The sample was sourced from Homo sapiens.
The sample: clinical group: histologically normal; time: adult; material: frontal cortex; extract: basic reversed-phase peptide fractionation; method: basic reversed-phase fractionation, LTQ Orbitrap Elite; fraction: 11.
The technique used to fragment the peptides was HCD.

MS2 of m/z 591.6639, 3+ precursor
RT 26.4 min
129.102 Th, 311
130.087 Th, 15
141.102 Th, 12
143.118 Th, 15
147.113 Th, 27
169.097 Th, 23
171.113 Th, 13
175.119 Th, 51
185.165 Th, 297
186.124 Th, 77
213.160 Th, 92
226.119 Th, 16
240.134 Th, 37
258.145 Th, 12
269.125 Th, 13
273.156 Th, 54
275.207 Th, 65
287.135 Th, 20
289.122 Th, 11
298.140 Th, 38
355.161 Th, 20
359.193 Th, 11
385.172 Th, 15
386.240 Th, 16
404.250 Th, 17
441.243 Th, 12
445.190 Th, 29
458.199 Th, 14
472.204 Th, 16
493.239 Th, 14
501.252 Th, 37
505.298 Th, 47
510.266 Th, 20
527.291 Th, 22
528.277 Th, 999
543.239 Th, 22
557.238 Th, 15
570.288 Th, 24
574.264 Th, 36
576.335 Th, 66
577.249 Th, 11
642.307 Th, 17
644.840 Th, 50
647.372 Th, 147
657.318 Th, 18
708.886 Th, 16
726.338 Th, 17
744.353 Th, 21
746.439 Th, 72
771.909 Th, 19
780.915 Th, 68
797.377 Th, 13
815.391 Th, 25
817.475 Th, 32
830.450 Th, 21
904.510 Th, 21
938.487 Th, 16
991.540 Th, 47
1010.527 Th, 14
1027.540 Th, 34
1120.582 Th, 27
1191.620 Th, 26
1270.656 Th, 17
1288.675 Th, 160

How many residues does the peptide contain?
The peptide has 18 residues.

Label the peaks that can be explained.
y1 +K: 147.11
y2 +K: 275.21
y3 +E: 404.25
y4 +T: 505.30
y5 +A: 576.34
y6 +A: 647.37
y7 +V: 746.44
y8 +A: 817.48
y9 +S: 904.51
y10 +S: 991.54
y11 +E: 1120.58
y12 +A: 1191.62
y13 +P: 1288.68
y13++: 644.84
y14++ +K: 708.89
y16++ +SG: 780.92
y17++ +V: 830.45
b2 +LV: 213.16
b11: 1027.54
y1-H2O: 129.10
y1-NH3: 130.09
y3-H2O: 386.24
y13-H2O: 1270.66
y16-H2O++: 771.91
b10-H2O: 938.49
a2: 185.17
internal PA-CO: 141.10
internal AV-CO: 143.12
internal PA: 169.10
internal AV: 171.11
internal GK: 186.12
internal EK-H2O: 240.13
internal EK: 258.15
internal SGK: 273.16
internal PAE: 298.14
internal TEK: 359.19
internal PAES: 385.17
internal PAESS: 472.20
internal PAESSA: 543.24

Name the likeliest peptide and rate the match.
1) LVSGKPAESSAVAATEKK: 99%

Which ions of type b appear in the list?
b2 and b11.

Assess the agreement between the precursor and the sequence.
That is an error of +1.1 ppm, since the calculated m/z is 591.6633.

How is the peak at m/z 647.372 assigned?
Assignment for m/z 647.372: y6, i.e. the last 6 residues (AATEKK), charge 1+.

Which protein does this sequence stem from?
NADH dehydrogenase [ubiquinone] 1 alpha subcomplex subunit 7 (NDUFA7, O95182), residues 76 to 93.